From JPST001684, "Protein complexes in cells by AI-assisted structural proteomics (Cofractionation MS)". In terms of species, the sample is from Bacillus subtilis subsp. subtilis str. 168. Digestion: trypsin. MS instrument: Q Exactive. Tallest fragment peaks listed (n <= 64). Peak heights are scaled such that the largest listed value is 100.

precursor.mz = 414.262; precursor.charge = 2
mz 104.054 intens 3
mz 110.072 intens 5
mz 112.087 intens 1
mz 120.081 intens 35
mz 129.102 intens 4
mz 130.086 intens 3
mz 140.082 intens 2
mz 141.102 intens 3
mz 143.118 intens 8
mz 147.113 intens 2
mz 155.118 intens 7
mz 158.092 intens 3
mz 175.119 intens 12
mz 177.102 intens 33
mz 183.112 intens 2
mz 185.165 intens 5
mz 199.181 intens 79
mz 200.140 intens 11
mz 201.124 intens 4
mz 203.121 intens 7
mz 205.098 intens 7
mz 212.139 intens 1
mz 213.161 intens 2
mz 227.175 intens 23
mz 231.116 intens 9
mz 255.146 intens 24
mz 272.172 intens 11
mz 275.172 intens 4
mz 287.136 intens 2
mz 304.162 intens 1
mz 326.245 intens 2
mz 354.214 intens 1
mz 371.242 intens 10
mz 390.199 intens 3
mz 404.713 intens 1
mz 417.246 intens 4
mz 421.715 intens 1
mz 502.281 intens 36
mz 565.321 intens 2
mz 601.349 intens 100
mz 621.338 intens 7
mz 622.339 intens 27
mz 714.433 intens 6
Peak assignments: 175.12 -> y1 +R; 272.17 -> y2 +P; 371.24 -> y3 +V; 502.28 -> y4 +M; 601.35 -> y5 +V; 714.43 -> y6 +I; 227.18 -> b2 +LI; 326.25 -> b3 +V; 158.09 -> y1-NH3; 255.15 -> y2-NH3; 354.21 -> y3-NH3; 199.18 -> a2; 185.17 -> internal IV-CO; 203.12 -> internal VM-CO; 213.16 -> internal IV; 231.12 -> internal VM; 104.05 -> imm. M; 112.09 -> imm. R-NH3
Top hit: LIVMVPR - confident, 99%
Modified residues: none
Formula: C38H70N10O8S
Calculated monoisotopic mass: 826.5099 Da
Cleavages seen: 6 of 6
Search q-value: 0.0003
Protein match: Uncharacterized acyl--CoA ligase YtcI (ytcI, C0SPB0)
Location: 70-76